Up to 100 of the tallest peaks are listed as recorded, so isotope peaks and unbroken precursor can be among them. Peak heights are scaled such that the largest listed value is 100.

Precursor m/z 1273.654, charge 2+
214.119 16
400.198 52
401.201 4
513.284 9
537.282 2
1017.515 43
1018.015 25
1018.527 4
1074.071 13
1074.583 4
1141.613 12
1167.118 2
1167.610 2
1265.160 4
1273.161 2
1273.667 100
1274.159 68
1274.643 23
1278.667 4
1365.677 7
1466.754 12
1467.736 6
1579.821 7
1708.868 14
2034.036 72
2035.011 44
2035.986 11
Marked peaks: y4 at 537.282 | y10 at 1141.613 | y11 at 1278.667 | y12 at 1365.677 | y13 at 1466.754 | y14 at 1579.821 | y15 at 1708.868 | y18 at 2034.036 | y18++ at 1017.515 | y19++ at 1074.071 | y20++ at 1167.118 | b2 at 214.119 | b3 at 400.198 | b4 at 513.284 | precursor-NH3++ at 1265.160 | precursor++ at 1273.667 | b3 iso1 at 401.201 | y18++ iso1 at 1018.015 | y20++ iso1 at 1167.610 | precursor++ iso1 at 1274.159
Interpretation: NVWLPEVEITSHGLASYITFNR, 0.90
Elemental formula: C117H176N30O34
Calculated monoisotopic mass: 2545.2965 Da
Intensity explained: 83%
Bond coverage: 10 of 21
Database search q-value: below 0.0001
Organism: Pseudomonas putida
Residues the ladder does not order: N1-V2, P5-V7, G13-I18, T19-R22

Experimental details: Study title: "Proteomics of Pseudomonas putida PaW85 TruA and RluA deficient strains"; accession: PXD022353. The sample was obtained from Pseudomonas putida KT2440. Experimental condition: strain: PaW85 (KT2440 isogenic); material: whole cells; genotype: truA deletion; medium: M9 glucose + casamino acids; time: mid-log phase. Proteolysis was carried out with trypsin. The mass spectrometer used for acquisition was LTQ Orbitrap XL.